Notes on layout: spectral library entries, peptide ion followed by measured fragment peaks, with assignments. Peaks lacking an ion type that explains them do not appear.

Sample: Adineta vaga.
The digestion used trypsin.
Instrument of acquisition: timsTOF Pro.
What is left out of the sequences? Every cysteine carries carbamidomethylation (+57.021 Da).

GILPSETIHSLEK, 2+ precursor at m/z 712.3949
284.200/41 "b3" | 381.246/20 "b4" | 415.182/27 "int(PSET)" | 458.261/28 "y4-H2O" | 469.750/21 "y8-H2O^2"
474.757/20 "b9^2" | 476.275/120 "y4" | 513.764/20 "y9-NH3^2" | 570.800/999 "y10^2" | 613.330/324 "y5"
618.338/49 "y11-H2O^2" | 627.343/148 "y11^2" | 627.843/171 "y11^2 isotope" | 665.326/120 "int(PSETIH)" | 726.417/174 "y6"
827.463/222 "y7" | 956.504/192 "y8" | 1025.530/28 "y9-H2O" | 1043.538/238 "y9" | 1122.580/122 "y10-H2O"
1140.590/642 "y10"
Probability: 99%